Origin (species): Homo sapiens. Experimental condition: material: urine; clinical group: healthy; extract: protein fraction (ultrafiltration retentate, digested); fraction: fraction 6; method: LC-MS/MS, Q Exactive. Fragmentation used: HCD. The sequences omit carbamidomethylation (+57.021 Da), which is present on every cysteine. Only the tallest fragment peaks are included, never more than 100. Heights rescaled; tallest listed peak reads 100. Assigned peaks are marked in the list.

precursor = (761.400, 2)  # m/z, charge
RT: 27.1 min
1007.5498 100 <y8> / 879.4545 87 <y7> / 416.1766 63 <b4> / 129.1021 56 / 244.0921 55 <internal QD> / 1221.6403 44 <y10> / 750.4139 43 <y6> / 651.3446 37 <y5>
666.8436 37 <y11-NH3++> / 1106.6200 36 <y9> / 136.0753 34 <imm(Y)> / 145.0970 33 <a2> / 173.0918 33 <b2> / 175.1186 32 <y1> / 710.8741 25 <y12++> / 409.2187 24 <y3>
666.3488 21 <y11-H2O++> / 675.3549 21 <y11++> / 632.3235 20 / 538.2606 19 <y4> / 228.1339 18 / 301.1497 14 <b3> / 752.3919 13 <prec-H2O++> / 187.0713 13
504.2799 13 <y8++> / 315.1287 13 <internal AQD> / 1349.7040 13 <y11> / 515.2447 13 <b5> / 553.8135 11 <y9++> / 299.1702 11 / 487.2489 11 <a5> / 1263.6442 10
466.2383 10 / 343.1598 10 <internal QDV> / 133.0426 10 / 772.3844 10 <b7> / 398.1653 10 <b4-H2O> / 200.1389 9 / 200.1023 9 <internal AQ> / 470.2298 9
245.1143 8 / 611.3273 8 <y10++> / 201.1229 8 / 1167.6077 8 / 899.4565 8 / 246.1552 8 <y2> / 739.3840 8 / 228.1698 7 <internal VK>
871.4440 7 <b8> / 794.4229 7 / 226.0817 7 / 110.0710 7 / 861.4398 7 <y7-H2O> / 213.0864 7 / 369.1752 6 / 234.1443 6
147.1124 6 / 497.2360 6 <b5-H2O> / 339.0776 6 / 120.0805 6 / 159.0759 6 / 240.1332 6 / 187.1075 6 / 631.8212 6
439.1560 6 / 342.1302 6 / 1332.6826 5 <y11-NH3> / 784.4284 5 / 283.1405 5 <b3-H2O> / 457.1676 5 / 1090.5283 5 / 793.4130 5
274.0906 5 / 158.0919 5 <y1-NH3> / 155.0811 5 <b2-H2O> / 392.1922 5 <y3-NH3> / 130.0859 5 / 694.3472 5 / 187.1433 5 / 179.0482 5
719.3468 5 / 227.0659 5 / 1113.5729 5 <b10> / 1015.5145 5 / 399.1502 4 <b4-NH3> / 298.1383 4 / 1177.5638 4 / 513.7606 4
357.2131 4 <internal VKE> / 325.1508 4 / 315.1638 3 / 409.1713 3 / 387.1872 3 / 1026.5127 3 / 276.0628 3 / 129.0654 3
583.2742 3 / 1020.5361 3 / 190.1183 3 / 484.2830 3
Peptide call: TAQDVKEVIEYAR
Conf.: very high, 99%
PTMs: none
Elemental formula: C66H108N18O23
Intensity explained: 70%
Cleavages seen: 12 of 12
Source protein: Beta-hexosaminidase subunit alpha (HEXA, P06865)